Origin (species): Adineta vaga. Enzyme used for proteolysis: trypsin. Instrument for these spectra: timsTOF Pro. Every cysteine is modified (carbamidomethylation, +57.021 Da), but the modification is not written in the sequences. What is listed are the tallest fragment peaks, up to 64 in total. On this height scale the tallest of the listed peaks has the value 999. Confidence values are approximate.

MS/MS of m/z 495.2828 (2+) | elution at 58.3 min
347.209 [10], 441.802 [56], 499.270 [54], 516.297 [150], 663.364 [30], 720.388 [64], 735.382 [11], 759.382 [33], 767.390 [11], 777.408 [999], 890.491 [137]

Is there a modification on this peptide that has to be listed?
No, none to report.

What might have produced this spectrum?
VIGGFPMLR (confidence 99%)

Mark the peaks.
499.27: y4-NH3 | 516.30: y4 | 663.36: y5 | 720.39: y6 | 777.41: y7 | 890.49: y8

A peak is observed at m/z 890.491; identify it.
That peak, m/z 890.491, is y8: the last 8 residues (IGGFPMLR), charge 1+.

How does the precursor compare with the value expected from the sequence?
The theoretical value, m/z 495.2837, yields a relative error of -1.8 ppm.

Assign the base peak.
The ion y7 accounts for m/z 777.408: the last 7 residues (GGFPMLR), charge 1+.

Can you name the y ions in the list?
y4, y5, y6, y7 and y8.